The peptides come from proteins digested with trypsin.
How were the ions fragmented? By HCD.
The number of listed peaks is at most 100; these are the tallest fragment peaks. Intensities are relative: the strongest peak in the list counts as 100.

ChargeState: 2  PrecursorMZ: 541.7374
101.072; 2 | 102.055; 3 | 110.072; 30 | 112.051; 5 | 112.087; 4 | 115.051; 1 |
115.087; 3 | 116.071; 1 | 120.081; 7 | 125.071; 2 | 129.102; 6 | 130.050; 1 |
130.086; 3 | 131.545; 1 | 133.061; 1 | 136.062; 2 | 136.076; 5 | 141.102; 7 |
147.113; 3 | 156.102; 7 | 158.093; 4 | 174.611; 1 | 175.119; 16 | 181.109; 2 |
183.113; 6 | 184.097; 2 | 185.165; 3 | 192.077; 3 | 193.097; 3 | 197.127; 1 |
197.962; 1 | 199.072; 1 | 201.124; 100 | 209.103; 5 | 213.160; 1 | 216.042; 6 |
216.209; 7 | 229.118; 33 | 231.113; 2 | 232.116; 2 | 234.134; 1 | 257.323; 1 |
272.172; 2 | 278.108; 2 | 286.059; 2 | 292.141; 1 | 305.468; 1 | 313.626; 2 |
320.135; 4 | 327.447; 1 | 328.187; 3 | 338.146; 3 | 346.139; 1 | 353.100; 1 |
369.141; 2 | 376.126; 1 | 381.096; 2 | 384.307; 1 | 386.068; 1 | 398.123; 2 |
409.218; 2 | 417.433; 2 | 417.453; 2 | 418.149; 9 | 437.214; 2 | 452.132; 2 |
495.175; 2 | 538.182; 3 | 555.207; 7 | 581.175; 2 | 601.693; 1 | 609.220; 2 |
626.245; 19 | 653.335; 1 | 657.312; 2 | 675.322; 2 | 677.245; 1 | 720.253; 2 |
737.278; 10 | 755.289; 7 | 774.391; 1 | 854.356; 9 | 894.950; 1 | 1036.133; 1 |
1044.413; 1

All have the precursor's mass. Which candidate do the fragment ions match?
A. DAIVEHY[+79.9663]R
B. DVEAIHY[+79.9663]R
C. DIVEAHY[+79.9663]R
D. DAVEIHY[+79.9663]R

C

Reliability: confident
Assigned peaks: 175.119 -> y1+ +R, 418.149 -> y2+ +Y[+79.9663], 555.207 -> y3+ +H, 626.245 -> y4+ +A, 313.626 -> y4++, 755.289 -> y5+ +E, 854.356 -> y6+ +V, 229.118 -> b2+ +DI, 328.187 -> b3+ +V, 158.093 -> y1-NH3+, 538.182 -> y3-NH3+, 609.220 -> y4-NH3+, 737.278 -> y5-H2O+, 369.141 -> y5-H2O++, 201.124 -> a2+, 181.109 -> int. AH-CO, 185.165 -> int. IV-CO, 209.103 -> int. AH, 213.160 -> int. IV, 320.135 -> int. EAH-H2O, 338.146 -> int. EAH, 353.100 -> int. HY[+79.9663]-CO, 381.096 -> int. HY[+79.9663], 437.214 -> int. VEAH, 452.132 -> int. AHY[+79.9663], 581.175 -> int. EAHY[+79.9663], 102.055 -> immonium E, 110.072 -> immonium H, 112.087 -> immonium R-NH3, 136.076 -> immonium Y, 216.042 -> immonium Y(ph)